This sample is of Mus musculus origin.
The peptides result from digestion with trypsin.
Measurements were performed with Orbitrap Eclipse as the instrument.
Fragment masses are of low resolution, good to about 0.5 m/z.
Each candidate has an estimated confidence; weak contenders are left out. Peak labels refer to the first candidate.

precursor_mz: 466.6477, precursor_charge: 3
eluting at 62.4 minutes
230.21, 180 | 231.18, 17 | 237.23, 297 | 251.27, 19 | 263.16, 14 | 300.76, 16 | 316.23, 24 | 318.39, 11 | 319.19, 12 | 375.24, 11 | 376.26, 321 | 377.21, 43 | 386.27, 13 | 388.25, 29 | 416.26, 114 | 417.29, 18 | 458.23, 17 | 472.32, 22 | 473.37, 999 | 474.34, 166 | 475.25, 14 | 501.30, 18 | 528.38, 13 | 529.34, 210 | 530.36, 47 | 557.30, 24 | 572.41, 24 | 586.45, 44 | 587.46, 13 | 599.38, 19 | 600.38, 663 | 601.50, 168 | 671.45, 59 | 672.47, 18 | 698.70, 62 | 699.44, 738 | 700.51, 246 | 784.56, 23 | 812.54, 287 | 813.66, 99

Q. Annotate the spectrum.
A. 376.26 = y1 +K[+229.1629]; 473.37 = y2 +P; 237.23 = y2^2+; 586.45 = y3 +L; 416.26 = b1 +[+229.1629]-W; 529.34 = b2 +L; 600.38 = b3 +A; 812.54 = b5 +VL; 388.25 = a1; 572.41 = a3; 699.44 = b4 or y4; 377.21 = y1 isotope; 417.29 = b1 isotope; 474.34 = y2 isotope; 530.36 = b2 isotope; 587.46 = y3 isotope; 601.50 = b3 isotope; 813.66 = b5 isotope

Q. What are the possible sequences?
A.
  [+229.1629]-WLAVLLPK[+229.1629] | 99%

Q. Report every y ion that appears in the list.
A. y1, y2 and y3.